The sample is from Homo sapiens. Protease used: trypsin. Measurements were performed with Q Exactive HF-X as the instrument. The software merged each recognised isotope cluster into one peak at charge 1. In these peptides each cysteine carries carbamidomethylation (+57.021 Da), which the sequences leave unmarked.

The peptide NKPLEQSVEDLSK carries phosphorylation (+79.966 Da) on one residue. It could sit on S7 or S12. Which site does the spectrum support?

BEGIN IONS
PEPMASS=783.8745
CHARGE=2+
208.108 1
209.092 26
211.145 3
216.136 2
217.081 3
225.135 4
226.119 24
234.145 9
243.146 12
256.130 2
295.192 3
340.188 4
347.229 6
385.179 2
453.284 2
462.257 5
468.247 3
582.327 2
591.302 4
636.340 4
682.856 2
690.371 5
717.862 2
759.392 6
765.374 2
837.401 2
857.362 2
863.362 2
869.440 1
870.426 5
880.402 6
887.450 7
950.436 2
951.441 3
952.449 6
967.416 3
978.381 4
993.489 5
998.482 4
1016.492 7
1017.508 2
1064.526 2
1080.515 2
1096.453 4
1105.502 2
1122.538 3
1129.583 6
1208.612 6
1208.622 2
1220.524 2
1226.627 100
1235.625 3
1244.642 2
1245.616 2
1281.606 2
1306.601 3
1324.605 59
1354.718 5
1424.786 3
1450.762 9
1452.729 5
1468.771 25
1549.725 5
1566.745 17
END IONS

The modification must be on S7, not on S12, to fit y2 at 234.145, y3 at 347.229 and y6 at 690.371. The location is S7: NKPLEQS[Phospho]VEDLSK.

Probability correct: 99%
Peak identities:
* 211.15 = internal PL
* 216.14 = y2-H2O
* 225.14 = b2-H2O
* 226.12 = b2-NH3
* 234.15 = y2
* 243.15 = b2
* 340.19 = internal PLE
* 347.23 = y3
* 453.28 = b4
* 462.26 = y4
* 468.25 = internal PLEQ
* 582.33 = b5
* 591.30 = y5
* 690.37 = y6
* 759.39 = y7-H3PO4
* 857.36 = y7
* 887.45 = y8-H3PO4
* 967.42 = y8-H2O
* 1016.49 = y9-H3PO4
* 1096.45 = y9-H2O
* 1105.50 = b9
* 1122.54 = b10-H3PO4
* 1129.58 = y10-H3PO4
* 1220.52 = b10
* 1226.63 = y11-H3PO4
* 1235.63 = b11-H3PO4
* 1306.60 = y11-H2O
* 1324.61 = y11
* 1354.72 = y12-H3PO4
* 1566.75 = parent